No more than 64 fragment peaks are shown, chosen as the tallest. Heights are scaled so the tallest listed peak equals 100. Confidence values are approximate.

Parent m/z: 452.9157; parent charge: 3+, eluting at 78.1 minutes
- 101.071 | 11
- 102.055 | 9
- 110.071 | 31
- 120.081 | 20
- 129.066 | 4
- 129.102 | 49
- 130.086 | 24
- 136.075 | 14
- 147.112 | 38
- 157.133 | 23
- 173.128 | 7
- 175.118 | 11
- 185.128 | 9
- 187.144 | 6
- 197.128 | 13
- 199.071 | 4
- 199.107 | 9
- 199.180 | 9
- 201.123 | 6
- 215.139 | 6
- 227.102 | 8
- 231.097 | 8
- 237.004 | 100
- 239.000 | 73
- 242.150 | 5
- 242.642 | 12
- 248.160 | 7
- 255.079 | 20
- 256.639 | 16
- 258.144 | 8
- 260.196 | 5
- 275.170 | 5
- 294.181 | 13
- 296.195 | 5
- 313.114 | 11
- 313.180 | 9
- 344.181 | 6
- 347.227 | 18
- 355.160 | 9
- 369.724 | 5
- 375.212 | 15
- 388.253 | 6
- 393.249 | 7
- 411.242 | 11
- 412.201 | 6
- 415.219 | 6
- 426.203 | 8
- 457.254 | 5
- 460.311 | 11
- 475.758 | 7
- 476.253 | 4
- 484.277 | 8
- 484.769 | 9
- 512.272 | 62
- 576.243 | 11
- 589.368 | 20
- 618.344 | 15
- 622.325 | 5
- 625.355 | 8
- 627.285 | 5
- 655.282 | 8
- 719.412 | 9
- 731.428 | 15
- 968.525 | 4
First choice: IPEQYHPVVFK
Confidence: 0.99
Elemental formula: C66H97N15O16; Precursor mass error: +1.1 ppm; Bond coverage: 5 of 10; Organism: Saccharomyces cerevisiae; Neutral mass: 1355.725 Da
Matched peaks: {"Q immonium": 101.071, "E immonium": 102.055, "H immonium": 110.071, "F immonium": 120.081, "y1-H2O": 129.102, "y1-NH3": 130.086, "Y immonium": 136.075, "y1": 147.112, "y3 2+": 197.128, "y2": 294.181, "int(PVV)": 296.195, "int(PEQ)": 355.160, "y3": 393.249, "y10 3+": 415.219, "y5": 589.368, "y10 2+": 622.325, "int(PEQYH)": 655.282}
Looks chimeric with: RFAHILTELQK/3 at m/z 452.60, with y2 275.170, b3 375.212, y3 388.253, b4 512.272, y5 618.344, b5 625.355, y6 731.428, b8 968.525

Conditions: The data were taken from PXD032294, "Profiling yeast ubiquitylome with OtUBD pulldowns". Organism(s): Saccharomyces cerevisiae. Sample conditions: material: whole cell lysate, affinity pulldown eluate; medium: YPD; time: mid-exponential phase. The protease used was trypsin. The experiment used Q Exactive as its mass spectrometer.